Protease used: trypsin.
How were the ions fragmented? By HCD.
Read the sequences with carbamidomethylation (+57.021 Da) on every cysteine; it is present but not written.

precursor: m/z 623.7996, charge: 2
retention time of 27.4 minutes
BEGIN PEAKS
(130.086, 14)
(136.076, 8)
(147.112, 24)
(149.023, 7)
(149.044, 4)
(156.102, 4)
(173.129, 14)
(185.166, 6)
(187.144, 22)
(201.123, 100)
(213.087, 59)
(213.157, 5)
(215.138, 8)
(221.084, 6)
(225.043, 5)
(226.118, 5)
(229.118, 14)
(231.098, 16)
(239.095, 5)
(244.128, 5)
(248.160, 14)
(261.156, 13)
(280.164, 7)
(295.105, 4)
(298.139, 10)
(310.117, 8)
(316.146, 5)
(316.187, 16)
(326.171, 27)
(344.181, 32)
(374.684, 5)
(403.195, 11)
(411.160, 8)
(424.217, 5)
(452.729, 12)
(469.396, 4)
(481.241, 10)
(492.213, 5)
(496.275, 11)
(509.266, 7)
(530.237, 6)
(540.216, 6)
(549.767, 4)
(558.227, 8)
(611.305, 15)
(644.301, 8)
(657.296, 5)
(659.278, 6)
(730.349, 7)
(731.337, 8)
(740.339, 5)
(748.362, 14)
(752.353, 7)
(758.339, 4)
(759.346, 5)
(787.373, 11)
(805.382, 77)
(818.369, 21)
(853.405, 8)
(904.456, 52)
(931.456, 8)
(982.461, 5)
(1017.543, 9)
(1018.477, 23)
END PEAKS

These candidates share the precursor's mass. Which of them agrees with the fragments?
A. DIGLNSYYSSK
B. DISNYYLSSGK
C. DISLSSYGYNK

Choice C, DISLSSYGYNK.

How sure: firm
Peaks accounted for: y1-NH3 at 130.086; immonium Y at 136.076; y1 at 147.112; a2 at 201.123; b2 at 229.118; y2-NH3 at 244.128; y2 at 261.156; b3-H2O at 298.139; b3 at 316.146; y3 at 424.217; y4 at 481.241; y5 at 644.301; y6 at 731.337; b7-H2O at 748.362; b8-H2O at 805.382; y7 at 818.369; y8 at 931.456; y9 at 1018.477